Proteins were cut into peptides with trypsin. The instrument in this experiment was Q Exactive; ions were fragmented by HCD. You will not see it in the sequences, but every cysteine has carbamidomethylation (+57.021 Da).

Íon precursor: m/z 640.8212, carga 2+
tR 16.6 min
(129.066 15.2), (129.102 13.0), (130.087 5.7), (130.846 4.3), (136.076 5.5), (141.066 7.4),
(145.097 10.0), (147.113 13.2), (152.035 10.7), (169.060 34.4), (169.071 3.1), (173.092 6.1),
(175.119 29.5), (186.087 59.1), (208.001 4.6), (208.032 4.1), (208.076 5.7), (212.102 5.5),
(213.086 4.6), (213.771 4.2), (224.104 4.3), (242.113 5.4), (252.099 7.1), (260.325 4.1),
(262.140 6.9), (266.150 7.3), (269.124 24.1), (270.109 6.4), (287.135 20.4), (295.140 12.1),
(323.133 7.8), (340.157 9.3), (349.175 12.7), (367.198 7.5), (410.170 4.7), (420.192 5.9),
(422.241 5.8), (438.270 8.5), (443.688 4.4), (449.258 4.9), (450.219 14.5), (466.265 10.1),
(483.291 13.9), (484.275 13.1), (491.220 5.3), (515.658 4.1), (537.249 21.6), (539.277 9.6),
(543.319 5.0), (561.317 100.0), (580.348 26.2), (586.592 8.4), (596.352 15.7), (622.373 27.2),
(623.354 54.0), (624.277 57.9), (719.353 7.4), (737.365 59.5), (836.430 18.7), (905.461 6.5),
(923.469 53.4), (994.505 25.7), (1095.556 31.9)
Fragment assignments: 147.113 is y1, 262.140 is y2, 349.175 is y3, 450.219 is y4, 537.249 is y5, 624.277 is y6, 737.365 is y7, 836.430 is y8, 923.469 is y9, 994.505 is y10, 1095.556 is y11, 186.087 is b2, 287.135 is b3, 129.102 is y1-H2O, 130.087 is y1-NH3, 719.353 is y7-H2O, 905.461 is y9-H2O, 539.277 is y11-H2O^2, 169.060 is b2-NH3, 269.124 is b3-H2O, 270.109 is b3-NH3, 340.157 is b4-H2O, 145.097 is TA-CO internal, 173.092 is TA internal
Candidate: GQTASVLSSTSDK [0.99]
Modified residues: none | Calculated monoisotopic mass: 1279.6256 Da | Cleavages seen: 11 of 12 | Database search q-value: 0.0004 | Precursor neutral mass: 1279.628 Da | Cleavage: one end was not made by the enzyme | Order not shown by the fragments: G1-Q2